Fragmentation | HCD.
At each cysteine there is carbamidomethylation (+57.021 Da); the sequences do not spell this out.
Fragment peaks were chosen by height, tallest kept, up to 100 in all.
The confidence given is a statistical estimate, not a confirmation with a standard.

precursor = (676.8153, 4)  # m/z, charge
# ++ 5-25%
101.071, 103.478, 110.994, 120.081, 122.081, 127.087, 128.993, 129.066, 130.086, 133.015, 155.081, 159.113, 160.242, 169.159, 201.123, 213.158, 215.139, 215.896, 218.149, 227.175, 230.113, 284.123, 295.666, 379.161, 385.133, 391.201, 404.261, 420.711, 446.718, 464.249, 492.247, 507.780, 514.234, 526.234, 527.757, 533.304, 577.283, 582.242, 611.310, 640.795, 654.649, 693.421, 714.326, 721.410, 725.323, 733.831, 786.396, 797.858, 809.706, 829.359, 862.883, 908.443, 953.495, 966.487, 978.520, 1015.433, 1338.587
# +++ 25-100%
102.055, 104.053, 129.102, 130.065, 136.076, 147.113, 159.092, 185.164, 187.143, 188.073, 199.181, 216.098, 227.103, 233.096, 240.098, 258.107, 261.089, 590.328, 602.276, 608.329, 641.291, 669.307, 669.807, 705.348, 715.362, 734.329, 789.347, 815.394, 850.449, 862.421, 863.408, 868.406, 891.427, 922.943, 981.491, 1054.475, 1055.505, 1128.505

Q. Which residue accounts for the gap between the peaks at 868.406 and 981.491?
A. Taking the difference yields 113.085, in agreement with leucine or isoleucine (L/I), residue mass 113.084.

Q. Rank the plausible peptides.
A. MEPRAPWIEQEGPEYWDGETRK (secure, 99%)

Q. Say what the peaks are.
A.
233.096: a2
868.406: b7
136.076: immonium Y
590.328: y5
261.089: b2
789.347: y13-NH3++
104.053: immonium M
159.092: immonium W
891.427: y7
669.807: y11++ isotope
669.307: y11++
981.491: b8
815.394: y20+++
705.348: y6
102.055: immonium E
147.113: y1
608.329: int PRAPW
129.102: y1-H2O
1054.475: y8
953.495: a8
733.831: y12++
640.795: y10++
797.858: y13++
721.410: int PRAPWI
130.086: y1-NH3
284.123: int EGP
295.666: y5++
101.071: immonium Q
527.757: y8++
725.323: y12-NH3++
404.261: y3
514.234: b4
533.304: y4

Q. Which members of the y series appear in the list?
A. y1, y3, y4, y5, y6, y7, y8, y10, y11, y12, y13 and y20.

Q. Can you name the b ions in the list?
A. b2, b4, b7 and b8.